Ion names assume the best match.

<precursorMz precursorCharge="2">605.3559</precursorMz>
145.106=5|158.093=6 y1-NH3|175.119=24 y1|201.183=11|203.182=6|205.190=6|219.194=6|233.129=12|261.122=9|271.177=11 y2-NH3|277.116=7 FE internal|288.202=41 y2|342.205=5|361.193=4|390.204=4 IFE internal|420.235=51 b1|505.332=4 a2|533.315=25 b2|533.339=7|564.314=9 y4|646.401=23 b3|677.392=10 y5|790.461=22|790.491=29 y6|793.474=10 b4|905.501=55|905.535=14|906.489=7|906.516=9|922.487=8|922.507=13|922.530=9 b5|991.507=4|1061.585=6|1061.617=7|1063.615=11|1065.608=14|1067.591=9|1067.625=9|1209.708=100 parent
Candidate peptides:
#1 (+304.21)-DIIFELR (highly likely)
#2 (+304.21)-DLLFEIR (less likely)
I/L variants: identical fragment masses.
Calculated mass: 1208.7072 Da | Precursor error: -8.2 ppm | Intensity explained: 59% | Bonds covered: 6 of 6 | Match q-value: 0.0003 | Neutral mass: 1208.697 Da | Residues the ladder does not order: none

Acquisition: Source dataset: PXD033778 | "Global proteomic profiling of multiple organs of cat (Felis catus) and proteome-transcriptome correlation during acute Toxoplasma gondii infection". Sampled organism(s): Felis catus. The sample: time: 7 days post-infection. Enzyme used for proteolysis: trypsin. Acquisition was done on TripleTOF 5600.